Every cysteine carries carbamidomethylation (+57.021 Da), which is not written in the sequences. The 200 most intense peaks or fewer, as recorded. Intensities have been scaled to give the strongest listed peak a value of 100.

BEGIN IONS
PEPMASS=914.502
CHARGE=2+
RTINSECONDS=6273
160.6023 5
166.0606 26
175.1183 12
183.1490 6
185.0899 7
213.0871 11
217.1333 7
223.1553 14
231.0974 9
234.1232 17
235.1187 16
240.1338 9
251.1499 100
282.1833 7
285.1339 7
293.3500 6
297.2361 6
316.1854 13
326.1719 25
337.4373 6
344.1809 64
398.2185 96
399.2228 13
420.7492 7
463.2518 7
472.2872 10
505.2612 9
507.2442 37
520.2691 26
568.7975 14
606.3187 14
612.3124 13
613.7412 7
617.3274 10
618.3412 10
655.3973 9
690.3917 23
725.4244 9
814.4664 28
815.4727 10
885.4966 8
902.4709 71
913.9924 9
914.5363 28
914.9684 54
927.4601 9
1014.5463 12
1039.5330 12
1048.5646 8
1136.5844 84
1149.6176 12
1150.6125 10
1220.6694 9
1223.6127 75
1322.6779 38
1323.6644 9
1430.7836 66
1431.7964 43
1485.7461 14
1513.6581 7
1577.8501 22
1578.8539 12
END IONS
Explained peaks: a2 = 223.1553 | b2 = 251.1499 | int(PLA) = 282.1833 | b3 = 398.2185 | b3 iso1 = 399.2228 | b8-H2O++ = 463.2518 | y5 = 505.2612 | int(PLATYA) = 617.3274 | y6 = 618.3412 | y8 = 814.4664 | y8 iso1 = 815.4727 | y9 = 885.4966 | b9 = 1014.5463 | y10 = 1048.5646 | y11 = 1149.6176 | y11 iso1 = 1150.6125 | y12 = 1220.6694 | y14 = 1430.7836 | y14 iso1 = 1431.7964 | y15 = 1577.8501 | y15 iso1 = 1578.8539
Top hit: IHFPLATYAPVISAEKA [0.99]
Molecular formula: C87H134N20O23; Calculated mass: 1826.9931 Da; Share of listed intensity explained: 38%; Measured neutral mass: 1826.989 Da; Cleavage: one end was not made by the enzyme

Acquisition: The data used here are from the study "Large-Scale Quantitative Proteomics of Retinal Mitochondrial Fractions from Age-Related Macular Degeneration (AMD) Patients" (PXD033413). The sample was sourced from Homo sapiens. Conditions of this sample: material: retinal pigment epithelium, organelle-enriched fraction; clinical group: early AMD (Minnesota Grading System stage 2). The protease used was trypsin. Spectrometer: Orbitrap Fusion Lumos.